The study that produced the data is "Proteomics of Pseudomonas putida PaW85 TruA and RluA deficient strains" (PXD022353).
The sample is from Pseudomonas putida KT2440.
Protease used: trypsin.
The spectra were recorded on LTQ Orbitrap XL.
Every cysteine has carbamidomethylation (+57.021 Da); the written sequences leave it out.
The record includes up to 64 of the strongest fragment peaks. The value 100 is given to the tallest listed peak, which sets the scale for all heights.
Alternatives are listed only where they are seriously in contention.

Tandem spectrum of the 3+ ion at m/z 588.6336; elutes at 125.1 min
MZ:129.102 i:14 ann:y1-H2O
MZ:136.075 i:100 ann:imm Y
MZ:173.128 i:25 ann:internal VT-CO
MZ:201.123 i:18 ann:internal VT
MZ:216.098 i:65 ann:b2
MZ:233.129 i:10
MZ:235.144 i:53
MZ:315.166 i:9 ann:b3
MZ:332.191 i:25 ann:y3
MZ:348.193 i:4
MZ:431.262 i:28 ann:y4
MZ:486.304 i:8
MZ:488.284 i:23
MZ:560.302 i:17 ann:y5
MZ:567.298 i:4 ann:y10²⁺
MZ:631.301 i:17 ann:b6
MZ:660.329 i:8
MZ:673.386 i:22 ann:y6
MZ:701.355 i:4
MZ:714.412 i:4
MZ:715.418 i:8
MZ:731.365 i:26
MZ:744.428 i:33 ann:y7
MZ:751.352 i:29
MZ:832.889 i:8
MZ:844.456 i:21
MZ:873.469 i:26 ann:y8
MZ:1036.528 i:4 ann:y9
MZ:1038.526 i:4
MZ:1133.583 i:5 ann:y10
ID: SQVTNTPYEALEVGQK (0.99)
Mods: none
Formula: C76H122N20O28
Calculated monoisotopic mass: 1762.8737 Da
Precursor mass error: +3.0 ppm
Matched intensity: 66%
Bond coverage: 10 of 15
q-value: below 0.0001
Protein match: MaoC-like domain-containing protein (PP_4552, Q88EB4)
Location: 2-17
Protein's organism: Pseudomonas putida